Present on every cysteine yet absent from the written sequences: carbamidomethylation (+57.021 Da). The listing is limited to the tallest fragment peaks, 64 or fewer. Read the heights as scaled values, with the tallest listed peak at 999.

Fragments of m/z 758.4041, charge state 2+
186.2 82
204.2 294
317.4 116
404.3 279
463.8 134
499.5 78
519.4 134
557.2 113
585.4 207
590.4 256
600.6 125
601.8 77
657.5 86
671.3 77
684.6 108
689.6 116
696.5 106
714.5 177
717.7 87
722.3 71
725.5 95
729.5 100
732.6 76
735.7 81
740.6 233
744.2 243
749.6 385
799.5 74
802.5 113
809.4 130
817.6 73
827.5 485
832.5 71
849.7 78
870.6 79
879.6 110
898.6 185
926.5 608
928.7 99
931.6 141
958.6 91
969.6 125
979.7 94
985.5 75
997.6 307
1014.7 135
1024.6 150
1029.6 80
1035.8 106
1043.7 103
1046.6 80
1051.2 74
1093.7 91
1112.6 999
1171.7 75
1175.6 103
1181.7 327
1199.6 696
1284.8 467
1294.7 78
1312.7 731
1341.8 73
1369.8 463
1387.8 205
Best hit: AIREDELVADSLGK, probability 99%
Mods: none | Molecular formula: C64H110N18O24 | Precursor error: -0.3 ppm | Backbone bonds with an ion: 11 of 13 | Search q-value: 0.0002 | Observed mass: 1514.794 Da
Peaks accounted for: b10 (1112.6) | b12 (1312.7) | b11 (1199.6) | b8 (926.5) | b7 (827.5) | a12 (1284.8) | b13 (1369.8) | p-H2O²⁺ (749.6) | b11-H2O (1181.7) | b9 (997.6) | y2 (204.2) | y4 (404.3) | y6 (590.4) | b5 (585.4) | a8 (898.6) | b6 (714.5) | y9 (931.6) | b8²⁺ (463.8) | y5 (519.4) | b7-H2O (809.4) | b11²⁺ (600.6) | a9 (969.6) | y7 (689.6) | y3 (317.4) | y8 (802.5) | b6-H2O (696.5) | y11 (1175.6) | b9-H2O (979.7) | y2-H2O (186.2) | y10-NH3 (1029.6) | y10 (1046.6) | b12-H2O (1294.7) | b9²⁺ (499.5) | y7-H2O (671.3) | a11 (1171.7) | a7 (799.5) | a13 (1341.8)

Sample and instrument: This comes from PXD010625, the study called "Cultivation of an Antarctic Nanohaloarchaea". The sample: run type: fraction series; organism: Candidatus Nanohaloarchaeum antarcticus with Halorubrum lacusprofundi (enrichment co-culture); material: cells (whole cell protein extract); extract: SDS-PAGE gel slice, in-gel trypsin digest; fraction: gel slice 52-95 kDa. The protease here was trypsin. What were the spectra measured on? Orbitrap Fusion Lumos. The fragment scans are low resolution (about ±0.5 m/z).